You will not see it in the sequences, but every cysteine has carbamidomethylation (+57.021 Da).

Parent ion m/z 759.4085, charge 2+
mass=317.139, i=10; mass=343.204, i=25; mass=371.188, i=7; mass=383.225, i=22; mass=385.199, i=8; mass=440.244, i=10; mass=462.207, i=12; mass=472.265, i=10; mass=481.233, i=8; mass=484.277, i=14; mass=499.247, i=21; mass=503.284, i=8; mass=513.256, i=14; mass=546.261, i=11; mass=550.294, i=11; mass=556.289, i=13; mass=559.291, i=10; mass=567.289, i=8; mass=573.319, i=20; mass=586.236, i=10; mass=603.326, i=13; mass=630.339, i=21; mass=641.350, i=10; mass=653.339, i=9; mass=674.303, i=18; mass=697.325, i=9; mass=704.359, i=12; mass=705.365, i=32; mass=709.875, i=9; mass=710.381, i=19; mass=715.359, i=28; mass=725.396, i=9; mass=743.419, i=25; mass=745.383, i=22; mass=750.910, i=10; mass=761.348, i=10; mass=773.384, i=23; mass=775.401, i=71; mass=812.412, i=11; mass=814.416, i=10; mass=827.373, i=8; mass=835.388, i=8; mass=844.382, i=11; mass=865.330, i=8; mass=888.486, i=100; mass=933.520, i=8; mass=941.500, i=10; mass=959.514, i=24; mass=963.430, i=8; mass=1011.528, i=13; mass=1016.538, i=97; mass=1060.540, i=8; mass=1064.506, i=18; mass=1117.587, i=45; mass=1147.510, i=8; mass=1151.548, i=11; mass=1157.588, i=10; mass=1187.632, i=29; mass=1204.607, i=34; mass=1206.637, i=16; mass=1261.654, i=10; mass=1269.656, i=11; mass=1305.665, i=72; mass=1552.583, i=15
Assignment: VITSTGAIAMTEVPK (prob. 99%)
Modifications: none | Chemical formula: C66H116N16O22S | Calculated monoisotopic mass: 1516.8171 Da | Precursor error: -9.6 ppm | Intensity explained: 54% | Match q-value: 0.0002 | Stretches of unproven order: E12-K15
Peak identities:
mass=317.139, i=10, id=none; mass=343.204, i=25, id=none; mass=371.188, i=7, id=none; mass=383.225, i=22, id=b4-H2O; mass=385.199, i=8, id=none; mass=440.244, i=10, id=none; mass=462.207, i=12, id=none; mass=472.265, i=10, id=y4; mass=481.233, i=8, id=none; mass=484.277, i=14, id=b5-H2O; mass=499.247, i=21, id=none; mass=503.284, i=8, id=none; mass=513.256, i=14, id=none; mass=546.261, i=11, id=none; mass=550.294, i=11, id=y11-H2O++; mass=556.289, i=13, id=y5-NH3; mass=559.291, i=10, id=y11++; mass=567.289, i=8, id=none; mass=573.319, i=20, id=y5; mass=586.236, i=10, id=none; mass=603.326, i=13, id=none; mass=630.339, i=21, id=b7; mass=641.350, i=10, id=none; mass=653.339, i=9, id=y13++; mass=674.303, i=18, id=none; mass=697.325, i=9, id=none; mass=704.359, i=12, id=y6; mass=705.365, i=32, id=none; mass=709.875, i=9, id=y14++; mass=710.381, i=19, id=none; mass=715.359, i=28, id=none; mass=725.396, i=9, id=none; mass=743.419, i=25, id=b8; mass=745.383, i=22, id=none; mass=750.910, i=10, id=prec-NH3++; mass=761.348, i=10, id=none; mass=773.384, i=23, id=none; mass=775.401, i=71, id=y7; mass=812.412, i=11, id=none; mass=814.416, i=10, id=none; mass=827.373, i=8, id=none; mass=835.388, i=8, id=none; mass=844.382, i=11, id=none; mass=865.330, i=8, id=none; mass=888.486, i=100, id=y8; mass=933.520, i=8, id=none; mass=941.500, i=10, id=y9-H2O; mass=959.514, i=24, id=y9; mass=963.430, i=8, id=none; mass=1011.528, i=13, id=none; mass=1016.538, i=97, id=y10; mass=1060.540, i=8, id=none; mass=1064.506, i=18, id=none; mass=1117.587, i=45, id=y11; mass=1147.510, i=8, id=none; mass=1151.548, i=11, id=none; mass=1157.588, i=10, id=b12-H2O; mass=1187.632, i=29, id=none; mass=1204.607, i=34, id=y12; mass=1206.637, i=16, id=none; mass=1261.654, i=10, id=none; mass=1269.656, i=11, id=none; mass=1305.665, i=72, id=y13; mass=1552.583, i=15, id=none

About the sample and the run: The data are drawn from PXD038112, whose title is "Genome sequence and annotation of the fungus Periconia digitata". The biological material was derived from Periconia digitata. Digestion protease: trypsin. Source instrument: timsTOF Pro.